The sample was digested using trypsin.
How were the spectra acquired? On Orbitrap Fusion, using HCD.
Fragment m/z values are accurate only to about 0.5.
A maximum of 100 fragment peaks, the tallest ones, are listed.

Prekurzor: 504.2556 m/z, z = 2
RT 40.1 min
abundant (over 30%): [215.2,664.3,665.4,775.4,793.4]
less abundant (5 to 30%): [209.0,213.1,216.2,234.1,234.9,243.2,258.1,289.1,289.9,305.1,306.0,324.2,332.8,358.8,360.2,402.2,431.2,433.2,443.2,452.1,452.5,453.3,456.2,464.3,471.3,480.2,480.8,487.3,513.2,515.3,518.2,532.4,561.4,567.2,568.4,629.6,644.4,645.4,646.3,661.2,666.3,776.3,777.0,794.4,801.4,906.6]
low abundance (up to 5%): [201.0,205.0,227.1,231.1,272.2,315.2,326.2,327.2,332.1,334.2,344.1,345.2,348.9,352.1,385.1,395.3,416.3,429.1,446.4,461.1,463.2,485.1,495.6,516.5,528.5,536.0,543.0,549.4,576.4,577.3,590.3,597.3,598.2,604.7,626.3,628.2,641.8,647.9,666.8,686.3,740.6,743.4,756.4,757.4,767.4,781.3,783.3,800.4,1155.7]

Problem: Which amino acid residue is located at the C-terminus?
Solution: K (lysine).

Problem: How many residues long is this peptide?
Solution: 9 residues.

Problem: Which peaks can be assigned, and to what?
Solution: 215.2 b2, 234.1 y2, 305.1 y3, 326.2 b3-H2O, 332.8 y6^2+, 344.1 b3, 567.2 y5, 664.3 y6, 665.4 y6 iso1, 756.4 b7-H2O, 775.4 y7-H2O, 793.4 y7, 794.4 y7 iso1

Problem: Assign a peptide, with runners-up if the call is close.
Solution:
  TLEPDFASK, very high

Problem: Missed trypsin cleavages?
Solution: No, none.